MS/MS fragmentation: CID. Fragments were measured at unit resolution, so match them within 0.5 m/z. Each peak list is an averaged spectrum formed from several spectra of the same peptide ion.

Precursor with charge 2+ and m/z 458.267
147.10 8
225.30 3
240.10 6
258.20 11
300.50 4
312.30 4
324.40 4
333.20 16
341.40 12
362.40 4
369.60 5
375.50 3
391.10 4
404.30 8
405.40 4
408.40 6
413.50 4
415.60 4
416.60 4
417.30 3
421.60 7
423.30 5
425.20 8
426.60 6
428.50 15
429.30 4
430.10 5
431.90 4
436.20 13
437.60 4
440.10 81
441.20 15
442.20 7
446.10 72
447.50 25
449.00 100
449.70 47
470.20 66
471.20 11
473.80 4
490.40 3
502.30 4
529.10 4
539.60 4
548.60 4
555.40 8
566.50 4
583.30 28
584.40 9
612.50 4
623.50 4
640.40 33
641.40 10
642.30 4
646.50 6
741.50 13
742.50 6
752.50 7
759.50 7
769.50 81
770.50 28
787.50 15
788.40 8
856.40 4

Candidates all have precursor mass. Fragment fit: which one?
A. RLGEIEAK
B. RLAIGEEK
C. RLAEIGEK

The answer is RLAEIGEK, option C. Matched b and y ion counts: 4 for A, 7 for B and 10 for C.

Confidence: 99%
Peak annotations:
y1	147.10
y2-18	258.20
y3	333.20
b3	341.40
y4	446.10
precursor-18(2+)	449.00
b4	470.20
b4 isotope	471.20
b5	583.30
b5 isotope	584.40
b6-17	623.50
b6	640.40
b6 isotope	641.40
y7-18 or a7	741.50
b7-17	752.50
y7	759.50
b7	769.50
b7 isotope	770.50